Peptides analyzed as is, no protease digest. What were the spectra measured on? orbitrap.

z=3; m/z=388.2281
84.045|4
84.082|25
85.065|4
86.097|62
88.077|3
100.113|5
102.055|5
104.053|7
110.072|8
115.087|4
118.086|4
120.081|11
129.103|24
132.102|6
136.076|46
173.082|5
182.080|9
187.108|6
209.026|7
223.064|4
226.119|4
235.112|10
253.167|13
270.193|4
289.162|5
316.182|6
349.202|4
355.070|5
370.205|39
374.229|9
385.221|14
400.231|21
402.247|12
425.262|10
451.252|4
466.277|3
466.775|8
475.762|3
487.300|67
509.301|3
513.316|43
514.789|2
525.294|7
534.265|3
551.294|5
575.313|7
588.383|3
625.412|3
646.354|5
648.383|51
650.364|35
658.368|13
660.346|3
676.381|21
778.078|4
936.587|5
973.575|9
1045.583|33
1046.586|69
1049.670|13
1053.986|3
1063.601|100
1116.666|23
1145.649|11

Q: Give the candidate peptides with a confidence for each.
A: IRDKYVRNV 99%

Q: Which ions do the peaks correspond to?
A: 84.082 is imm. K-NH3 | 86.097 is imm. L/I | 118.086 is y1 | 136.076 is imm. Y | 253.167 is b2-NH3 | 270.193 is b2 | 385.221 is b3 | 400.231 is internal-RDK | 466.277 is b7^2+ | 487.300 is y4 | 513.316 is b4 | 514.789 is b8-NH3^2+ | 525.294 is y8^2+ | 648.383 is a5 | 650.364 is y5 | 658.368 is b5-H2O | 676.381 is b5 | 1045.583 is b8

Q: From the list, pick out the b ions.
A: b2, b3, b4, b5, b7 and b8.

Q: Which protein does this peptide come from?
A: Butyrophilin subfamily 2 member A2 (BTN2A2, Q8WVV5), residues 213 to 221.

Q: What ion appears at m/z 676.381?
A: m/z 676.381 is assigned as b5, that is, the first 5 residues (IRDKY), charge 1+.